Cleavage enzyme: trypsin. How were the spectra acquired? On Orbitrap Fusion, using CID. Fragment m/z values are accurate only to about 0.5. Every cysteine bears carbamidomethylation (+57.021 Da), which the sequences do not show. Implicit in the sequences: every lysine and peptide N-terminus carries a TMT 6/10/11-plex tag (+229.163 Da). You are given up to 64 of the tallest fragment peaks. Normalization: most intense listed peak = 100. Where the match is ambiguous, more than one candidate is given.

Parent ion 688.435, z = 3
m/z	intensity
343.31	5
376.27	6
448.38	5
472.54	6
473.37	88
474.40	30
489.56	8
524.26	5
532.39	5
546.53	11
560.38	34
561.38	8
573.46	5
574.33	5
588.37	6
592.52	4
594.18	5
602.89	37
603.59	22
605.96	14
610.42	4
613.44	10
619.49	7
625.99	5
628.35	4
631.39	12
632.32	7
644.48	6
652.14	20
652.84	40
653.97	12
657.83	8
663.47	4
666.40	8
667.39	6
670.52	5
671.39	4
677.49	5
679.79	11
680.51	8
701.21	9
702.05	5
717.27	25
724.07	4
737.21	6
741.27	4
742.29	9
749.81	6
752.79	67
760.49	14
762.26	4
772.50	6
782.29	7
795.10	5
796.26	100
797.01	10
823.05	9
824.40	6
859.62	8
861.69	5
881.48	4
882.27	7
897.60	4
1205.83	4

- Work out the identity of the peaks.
  796.26 is b14++ | 473.37 is y2 | 752.79 is b13++ | 652.84 is b11++ | 602.89 is b10++ | 560.38 is y3 | 474.40 is y2 iso1 | 717.27 is b12++ | 760.49 is y5 | 631.39 is y4 | 546.53 is b9++ | 613.44 is y4-H2O | 859.62 is y6 | 561.38 is y3 iso1 | 666.40 is b4 | 632.32 is y4 iso1 | 376.27 is y1 | 343.31 is b1

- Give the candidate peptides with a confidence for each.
  1. IPLLTGGPLLVEASPK [0.99]

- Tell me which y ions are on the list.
  y1, y2, y3, y4, y5 and y6.

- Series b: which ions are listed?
  b1, b4, b9, b10, b11, b12, b13 and b14.

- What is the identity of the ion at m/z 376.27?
  The ion y1 accounts for m/z 376.27: the last residue (K), charge 1+.